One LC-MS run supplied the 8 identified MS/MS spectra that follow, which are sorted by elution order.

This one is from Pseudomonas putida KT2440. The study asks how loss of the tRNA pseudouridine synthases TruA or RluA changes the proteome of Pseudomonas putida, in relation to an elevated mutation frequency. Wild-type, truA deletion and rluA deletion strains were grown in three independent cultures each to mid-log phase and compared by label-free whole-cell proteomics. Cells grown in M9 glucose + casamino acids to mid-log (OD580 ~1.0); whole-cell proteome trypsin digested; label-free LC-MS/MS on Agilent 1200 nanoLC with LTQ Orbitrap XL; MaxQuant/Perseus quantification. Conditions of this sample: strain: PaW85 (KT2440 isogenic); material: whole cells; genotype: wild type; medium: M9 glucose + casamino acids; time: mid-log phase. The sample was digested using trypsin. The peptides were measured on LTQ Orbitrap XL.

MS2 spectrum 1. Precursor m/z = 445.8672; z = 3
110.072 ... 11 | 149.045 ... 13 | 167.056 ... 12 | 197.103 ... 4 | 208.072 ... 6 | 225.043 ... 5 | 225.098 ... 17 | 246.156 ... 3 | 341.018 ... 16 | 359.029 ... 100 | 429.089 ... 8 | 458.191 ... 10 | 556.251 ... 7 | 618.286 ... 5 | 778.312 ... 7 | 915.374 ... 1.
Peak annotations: [(246.156, "y2"), (618.286, "y6"), (778.312, "y7"), (915.374, "y8"), (458.191, "y8(2+)"), (556.251, "y10(2+)"), (225.098, "b2"), (197.103, "a2"), (110.072, "imm. H")]
Top candidate: SHPVHC[Carbamidomethyl]GEGEAR, very likely
Bond coverage: 5 of 11

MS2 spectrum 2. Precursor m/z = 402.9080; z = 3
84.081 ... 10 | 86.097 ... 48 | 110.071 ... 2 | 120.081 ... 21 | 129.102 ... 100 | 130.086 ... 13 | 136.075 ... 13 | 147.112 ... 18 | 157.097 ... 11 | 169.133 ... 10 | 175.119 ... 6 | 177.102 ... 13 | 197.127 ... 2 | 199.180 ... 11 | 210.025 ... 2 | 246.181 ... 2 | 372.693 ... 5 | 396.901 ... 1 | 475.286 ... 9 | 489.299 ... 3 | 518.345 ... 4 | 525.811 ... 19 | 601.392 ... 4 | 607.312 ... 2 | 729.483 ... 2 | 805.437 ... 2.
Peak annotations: [(147.112, "y1"), (246.181, "y2"), (601.392, "y5"), (729.483, "y6"), (475.286, "y8(2+)"), (525.811, "y9(2+)"), (157.097, "b2"), (130.086, "y1-NH3"), (129.102, "a2"), (396.901, "prec-H2O(3+)"), (84.081, "imm. K-NH3"), (86.097, "imm. L/I"), (136.075, "imm. Y")]
Top candidate: GVTGYKLEIVK, near certain
Bond coverage: 6 of 10

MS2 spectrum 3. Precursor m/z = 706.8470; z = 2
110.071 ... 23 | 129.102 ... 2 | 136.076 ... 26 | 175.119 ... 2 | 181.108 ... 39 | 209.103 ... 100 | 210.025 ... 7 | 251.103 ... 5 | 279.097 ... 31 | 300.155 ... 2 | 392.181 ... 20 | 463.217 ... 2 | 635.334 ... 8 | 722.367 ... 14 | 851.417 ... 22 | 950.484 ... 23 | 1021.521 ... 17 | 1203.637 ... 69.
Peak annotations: [(635.334, "y5"), (722.367, "y6"), (851.417, "y7"), (950.484, "y8"), (1021.521, "y9"), (279.097, "b2"), (392.181, "b3"), (463.217, "b4"), (129.102, "y1-H2O"), (251.103, "a2"), (300.155, "int DLA"), (136.076, "imm. Y")]
Top candidate: YDLAVESPEYVK, near certain
Bond coverage: 6 of 11

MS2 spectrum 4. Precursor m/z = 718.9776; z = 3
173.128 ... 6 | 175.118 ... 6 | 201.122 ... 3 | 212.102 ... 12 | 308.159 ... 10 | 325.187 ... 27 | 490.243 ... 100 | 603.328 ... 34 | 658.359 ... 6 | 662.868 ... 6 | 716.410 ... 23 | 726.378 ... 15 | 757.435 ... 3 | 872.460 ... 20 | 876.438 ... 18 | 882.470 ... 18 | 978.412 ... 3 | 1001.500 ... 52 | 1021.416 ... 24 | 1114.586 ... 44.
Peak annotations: [(175.118, "y1"), (490.243, "y4"), (603.328, "y5"), (716.410, "y6"), (876.438, "y7"), (1021.416, "y17(2+)"), (201.122, "b2"), (173.128, "a2")]
Top candidate: ISEGC[Carbamidomethyl]NHSC[Carbamidomethyl]SFC[Carbamidomethyl]IIPSMR, very likely
Bond coverage: 7 of 17
Further peaks fit a co-eluting peptide: NPLLEDVNLQGAR (2+), giving b2 212.102, b3 325.187, y6 658.359, y8 872.460, y9 1001.500, y10 1114.586

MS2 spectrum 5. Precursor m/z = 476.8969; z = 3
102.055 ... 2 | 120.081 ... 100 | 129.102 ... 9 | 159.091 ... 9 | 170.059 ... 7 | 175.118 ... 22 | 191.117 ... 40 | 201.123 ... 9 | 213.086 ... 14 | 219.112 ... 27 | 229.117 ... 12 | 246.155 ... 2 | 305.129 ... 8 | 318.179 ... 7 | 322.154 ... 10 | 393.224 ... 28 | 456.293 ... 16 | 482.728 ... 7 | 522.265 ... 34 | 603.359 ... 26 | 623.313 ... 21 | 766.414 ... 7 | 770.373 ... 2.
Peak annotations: [(175.118, "y1"), (246.155, "y2"), (393.224, "y3"), (522.265, "y4"), (623.313, "y5"), (770.373, "y6"), (219.112, "b2"), (318.179, "b3"), (482.728, "y8-H2O(2+)"), (191.117, "a2"), (201.123, "int VE-CO"), (213.086, "int PD"), (229.117, "int VE"), (102.055, "imm. E"), (120.081, "imm. F")]
Top candidate: AFVEPDFTEFAR, near certain
Bond coverage: 8 of 11

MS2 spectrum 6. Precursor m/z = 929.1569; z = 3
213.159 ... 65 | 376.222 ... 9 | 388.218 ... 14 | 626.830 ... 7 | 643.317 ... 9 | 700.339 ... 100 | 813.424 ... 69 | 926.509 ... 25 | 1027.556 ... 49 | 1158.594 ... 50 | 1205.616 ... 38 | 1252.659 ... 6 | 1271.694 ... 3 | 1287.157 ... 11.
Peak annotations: [(643.317, "y5"), (700.339, "y6"), (813.424, "y7"), (926.509, "y8"), (1027.556, "y9"), (1158.594, "y10"), (1205.616, "y21(2+)"), (1287.157, "y22(2+)"), (213.159, "b2"), (376.222, "b3")]
Top candidate: VLYPINKADKQDEIMTLLGASYFR, very likely
Bond coverage: 8 of 23

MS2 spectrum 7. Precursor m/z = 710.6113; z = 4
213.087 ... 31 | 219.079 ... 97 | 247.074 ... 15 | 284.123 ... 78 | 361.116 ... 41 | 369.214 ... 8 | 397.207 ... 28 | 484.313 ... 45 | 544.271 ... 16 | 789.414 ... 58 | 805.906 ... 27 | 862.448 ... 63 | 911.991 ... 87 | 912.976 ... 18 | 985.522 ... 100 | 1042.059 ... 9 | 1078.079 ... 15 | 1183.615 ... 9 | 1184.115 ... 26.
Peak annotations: [(805.906, "y14(2+)"), (862.448, "y15(2+)"), (911.991, "y16(2+)"), (985.522, "y17(2+)"), (1042.059, "y18(2+)"), (1183.615, "y21(2+)"), (789.414, "y21(3+)"), (247.074, "b2"), (361.116, "b4"), (544.271, "y5-H2O"), (219.079, "a2"), (213.087, "int PD"), (284.123, "int PDA"), (397.207, "int LPDA")]
Top candidate: DMGGLPDALFVIDVDHERIAITEANK, very likely
Bond coverage: 8 of 25

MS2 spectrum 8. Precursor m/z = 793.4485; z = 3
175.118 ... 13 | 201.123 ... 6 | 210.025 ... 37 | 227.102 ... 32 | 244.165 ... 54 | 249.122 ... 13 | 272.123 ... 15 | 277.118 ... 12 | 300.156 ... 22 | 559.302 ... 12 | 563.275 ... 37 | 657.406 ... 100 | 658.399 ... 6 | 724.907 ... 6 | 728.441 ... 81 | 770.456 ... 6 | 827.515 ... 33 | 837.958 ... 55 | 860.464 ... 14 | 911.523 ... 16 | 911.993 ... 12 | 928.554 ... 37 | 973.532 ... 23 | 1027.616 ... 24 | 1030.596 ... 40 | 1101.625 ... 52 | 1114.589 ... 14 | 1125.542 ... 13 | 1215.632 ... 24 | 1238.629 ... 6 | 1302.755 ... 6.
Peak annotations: [(175.118, "y1"), (657.406, "y7"), (728.441, "y8"), (827.515, "y9"), (928.554, "y10"), (1027.616, "y11"), (272.123, "b3"), (1125.542, "b11"), (1238.629, "b12"), (911.523, "y10-NH3"), (201.123, "int VT")]
Top candidate: EAALDSPLEQALLVTVAGIAAGLR, very likely
Bond coverage: 9 of 23
Further peaks fit a co-eluting peptide: DAITFAWTFLTSEQWLNLPK (3+), giving y2 244.165, b3 300.156, y6 770.456, y9 1114.589, y10 1215.632